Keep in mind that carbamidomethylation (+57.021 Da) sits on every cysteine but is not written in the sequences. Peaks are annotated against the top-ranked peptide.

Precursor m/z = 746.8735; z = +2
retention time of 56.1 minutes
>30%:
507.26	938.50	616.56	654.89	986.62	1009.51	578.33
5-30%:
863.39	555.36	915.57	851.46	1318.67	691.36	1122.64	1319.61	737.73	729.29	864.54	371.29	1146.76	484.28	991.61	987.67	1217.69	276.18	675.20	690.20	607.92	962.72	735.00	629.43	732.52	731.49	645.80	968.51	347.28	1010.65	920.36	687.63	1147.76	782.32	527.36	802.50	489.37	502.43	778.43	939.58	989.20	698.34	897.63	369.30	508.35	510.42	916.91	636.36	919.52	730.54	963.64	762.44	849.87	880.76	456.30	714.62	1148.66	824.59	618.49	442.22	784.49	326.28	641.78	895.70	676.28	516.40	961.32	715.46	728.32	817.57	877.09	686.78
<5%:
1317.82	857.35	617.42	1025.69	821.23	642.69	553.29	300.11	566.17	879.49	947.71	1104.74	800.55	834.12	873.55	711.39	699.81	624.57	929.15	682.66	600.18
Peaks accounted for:
276.18: y2 +TR
347.28: y3 +A
507.26: y4 +C
578.33: y5 +A
691.36: y6 +L
851.46: y7 +C
938.50: y8 +S
1009.51: y9 +A
1122.64: y10 +L
654.89: y11++ +W
711.39: y12++ +L
371.29: b3 +ALW
484.28: b4 +L
555.36: b5 +A
802.50: b7 +SC
915.57: b8 +L
986.62: b9 +A
1146.76: b10 +C
1217.69: b11 +A
1318.67: b12 +T
489.37: y4-H2O
784.49: b7-H2O
968.51: b9-H2O
456.30: a4
527.36: a5
737.73: precursor-H2O++
508.35: y4 M+1
939.58: y8 M+1
987.67: b9 M+1
1010.65: y9 M+1
1147.76: b10 M+1
1319.61: b12 M+1
Candidate: ALWLASCLACATR
Match confidence: 99%
Alternatives: none found
Elemental formula: C64H105N19O18S2
Intensity explained: 56%
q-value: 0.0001
Organism: Trypanosoma brucei

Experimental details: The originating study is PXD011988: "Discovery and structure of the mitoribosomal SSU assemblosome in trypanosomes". Source organism: Trypanosoma brucei brucei TREU927. The digest was prepared with trypsin. Instrument used: LTQ Orbitrap Elite. Fragments were measured at unit resolution, so match them within 0.5 m/z.